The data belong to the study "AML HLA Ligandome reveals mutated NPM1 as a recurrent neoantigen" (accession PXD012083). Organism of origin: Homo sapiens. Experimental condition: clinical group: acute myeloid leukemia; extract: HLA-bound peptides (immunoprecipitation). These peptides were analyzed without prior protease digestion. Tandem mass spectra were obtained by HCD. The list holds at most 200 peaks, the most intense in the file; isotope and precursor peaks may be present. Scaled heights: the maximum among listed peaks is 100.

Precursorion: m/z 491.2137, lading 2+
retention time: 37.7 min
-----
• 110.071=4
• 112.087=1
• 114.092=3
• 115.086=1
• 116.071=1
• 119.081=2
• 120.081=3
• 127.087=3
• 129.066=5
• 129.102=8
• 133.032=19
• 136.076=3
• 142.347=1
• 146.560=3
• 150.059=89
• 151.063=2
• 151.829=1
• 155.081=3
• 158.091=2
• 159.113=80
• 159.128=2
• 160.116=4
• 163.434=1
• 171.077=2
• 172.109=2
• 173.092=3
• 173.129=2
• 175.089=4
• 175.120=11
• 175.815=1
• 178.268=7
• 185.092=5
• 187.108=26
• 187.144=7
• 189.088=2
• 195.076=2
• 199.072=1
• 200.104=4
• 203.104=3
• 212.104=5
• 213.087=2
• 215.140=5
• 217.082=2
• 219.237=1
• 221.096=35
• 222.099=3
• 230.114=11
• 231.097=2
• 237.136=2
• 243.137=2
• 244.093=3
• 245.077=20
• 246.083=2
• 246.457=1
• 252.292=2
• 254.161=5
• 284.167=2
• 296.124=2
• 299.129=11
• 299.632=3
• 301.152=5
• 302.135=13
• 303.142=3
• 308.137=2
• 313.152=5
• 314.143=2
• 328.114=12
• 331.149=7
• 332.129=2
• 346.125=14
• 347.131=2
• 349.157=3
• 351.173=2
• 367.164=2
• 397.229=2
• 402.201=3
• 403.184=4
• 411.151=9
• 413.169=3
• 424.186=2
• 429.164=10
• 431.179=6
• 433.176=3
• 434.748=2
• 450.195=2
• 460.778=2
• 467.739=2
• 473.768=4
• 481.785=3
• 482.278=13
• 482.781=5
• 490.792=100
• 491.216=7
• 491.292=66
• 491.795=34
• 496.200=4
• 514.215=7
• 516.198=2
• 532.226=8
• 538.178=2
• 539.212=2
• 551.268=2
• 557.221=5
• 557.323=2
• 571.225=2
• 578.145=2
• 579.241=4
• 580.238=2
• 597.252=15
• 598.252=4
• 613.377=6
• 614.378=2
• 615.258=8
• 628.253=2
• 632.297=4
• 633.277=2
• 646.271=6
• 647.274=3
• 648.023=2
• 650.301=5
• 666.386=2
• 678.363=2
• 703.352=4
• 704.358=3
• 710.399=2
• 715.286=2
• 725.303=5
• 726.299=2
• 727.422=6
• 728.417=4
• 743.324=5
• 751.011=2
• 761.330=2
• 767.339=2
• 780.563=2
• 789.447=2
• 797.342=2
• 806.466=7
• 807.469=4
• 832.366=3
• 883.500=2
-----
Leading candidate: SVDETTQAM
Confidence in the match: 99%
Modifications: none | Formula: C38H64N10O18S | Monoisotopic mass: 980.4121 Da | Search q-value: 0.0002 | Protein match: Splicing factor U2AF 65 kDa subunit (U2AF2, P26368) | Protein positions: 204-212 | Protein's organism: Homo sapiens
What each peak is: 150.059 = y(1), 221.096 = y(2), 349.157 = y(3), 450.195 = y(4), 187.108 = b(2), 302.135 = b(3), 431.179 = b(4), 532.226 = b(5), 633.277 = b(6), 761.330 = b(7), 832.366 = b(8), 332.129 = y(3)-NH3, 433.176 = y(4)-NH3, 413.169 = b(4)-H2O, 514.215 = b(5)-H2O, 615.258 = b(6)-H2O, 743.324 = b(7)-H2O, 159.113 = a(2), 403.184 = a(4), 491.216 = p^2+, 172.109 = QA-CO internal, 185.092 = TT-H2O internal, 200.104 = QA internal, 203.104 = TT internal, 212.104 = TQ-H2O internal, 213.087 = ET-H2O internal, 217.082 = DE-CO internal, 230.114 = TQ internal, 231.097 = ET internal, 245.077 = DE internal, 301.152 = TQA internal, 328.114 = DET-H2O internal, 346.125 = DET internal, 402.201 = TTQA internal, 151.063 = y(1) isotope, 160.116 = a(2) isotope, 222.099 = y(2) isotope, 246.083 = DE internal isotope, 303.142 = b(3) isotope, 347.131 = DET internal isotope